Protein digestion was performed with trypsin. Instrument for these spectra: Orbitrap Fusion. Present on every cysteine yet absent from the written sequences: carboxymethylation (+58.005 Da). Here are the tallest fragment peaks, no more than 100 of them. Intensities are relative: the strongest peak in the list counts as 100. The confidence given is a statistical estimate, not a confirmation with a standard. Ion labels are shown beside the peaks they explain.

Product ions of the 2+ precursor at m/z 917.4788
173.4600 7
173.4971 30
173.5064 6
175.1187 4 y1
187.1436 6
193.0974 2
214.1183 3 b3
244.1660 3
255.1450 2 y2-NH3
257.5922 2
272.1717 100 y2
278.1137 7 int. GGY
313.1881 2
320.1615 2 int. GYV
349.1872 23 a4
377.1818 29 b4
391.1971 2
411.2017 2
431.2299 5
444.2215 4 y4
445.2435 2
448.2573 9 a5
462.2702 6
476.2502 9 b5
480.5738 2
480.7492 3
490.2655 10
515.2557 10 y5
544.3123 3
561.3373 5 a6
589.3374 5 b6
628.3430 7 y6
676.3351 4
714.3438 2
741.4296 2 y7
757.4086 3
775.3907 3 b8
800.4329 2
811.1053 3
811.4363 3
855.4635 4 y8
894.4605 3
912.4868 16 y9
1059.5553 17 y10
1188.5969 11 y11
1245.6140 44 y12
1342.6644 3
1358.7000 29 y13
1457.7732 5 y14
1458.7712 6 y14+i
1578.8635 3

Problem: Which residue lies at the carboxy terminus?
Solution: The residue is arginine (R).

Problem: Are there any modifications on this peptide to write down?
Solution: Modifications to report: none.

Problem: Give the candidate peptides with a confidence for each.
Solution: VGGYVLGEFGNLIAGDPR
Confidence in the match: secure, 99%

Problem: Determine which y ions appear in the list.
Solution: y1, y2, y4, y5, y6, y7, y8, y9, y10, y11, y12, y13 and y14.

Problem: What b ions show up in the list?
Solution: b3, b4, b5, b6 and b8.

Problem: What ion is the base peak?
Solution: The signal at m/z 272.1717 corresponds to y2, namely the last 2 residues (PR), charge 1+.